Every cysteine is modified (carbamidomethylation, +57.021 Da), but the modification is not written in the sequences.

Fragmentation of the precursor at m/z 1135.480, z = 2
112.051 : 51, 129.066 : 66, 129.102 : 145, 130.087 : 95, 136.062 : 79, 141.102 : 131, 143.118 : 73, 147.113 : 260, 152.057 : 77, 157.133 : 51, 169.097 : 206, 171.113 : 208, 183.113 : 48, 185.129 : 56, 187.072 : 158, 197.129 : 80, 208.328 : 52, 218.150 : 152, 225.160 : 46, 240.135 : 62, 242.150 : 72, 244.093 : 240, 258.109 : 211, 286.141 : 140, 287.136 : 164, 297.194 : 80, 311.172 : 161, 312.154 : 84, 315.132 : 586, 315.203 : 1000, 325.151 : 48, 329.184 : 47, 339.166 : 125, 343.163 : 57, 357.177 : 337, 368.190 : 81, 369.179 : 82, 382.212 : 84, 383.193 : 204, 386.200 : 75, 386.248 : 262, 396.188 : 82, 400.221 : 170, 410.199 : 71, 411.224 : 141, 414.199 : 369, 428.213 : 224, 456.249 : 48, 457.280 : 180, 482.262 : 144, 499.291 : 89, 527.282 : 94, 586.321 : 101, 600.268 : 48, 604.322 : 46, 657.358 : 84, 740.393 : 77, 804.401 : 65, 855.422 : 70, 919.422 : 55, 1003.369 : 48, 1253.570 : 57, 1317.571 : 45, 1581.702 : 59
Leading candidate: IGADAVGEAADS[Phospho]DVDM[Oxidation]AEAAPAK [confident, 99%]
Formula: C89H145N24O41PS | Monoisotopic mass: 2268.9457 Da | Protein: Uncharacterized protein (NCU02236, Q7S443) | Residues: 479-501 | Precursor neutral mass: 2268.945 Da | Order taken from the database: I1-G2, G7-A10, D11-V14, D15-M16
Fragment ions:
147.113 → y1
218.150 → y2
315.203 → y3
457.280 → y5
586.321 → y6
657.358 → y7
919.422 → y9
171.113 → b2
242.150 → b3
357.177 → b4
428.213 → b5
527.282 → b6
855.422 → b10
129.102 → y1-H2O
130.087 → y1-NH3
297.194 → y3-H2O
740.393 → y8-CH4SO
1317.571 → y13-H3PO4
339.166 → b4-H2O
1253.570 → b14-H3PO4
143.118 → a2
329.184 → a4
400.221 → a5
499.291 → a6
240.135 → AAP internal
244.093 → GAD internal
258.109 → ADA internal
286.141 → DAV internal
311.172 → AAPA internal
315.132 → GADA internal
343.163 → DAVG internal
369.179 → EAAP internal

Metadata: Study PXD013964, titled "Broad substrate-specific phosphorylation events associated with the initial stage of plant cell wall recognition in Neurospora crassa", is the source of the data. Species sampled: Neurospora crassa. Conditions of this sample: strain: FGSC 2489; genotype: wild type; medium: Vogel's salts, pre-grown on 2% sucrose; treatment: D-glucose; dose: 2 mM; time: 2 minute; extract: IMAC phosphopeptide enrichment. Digestion enzyme: trypsin. Measured on Q Exactive.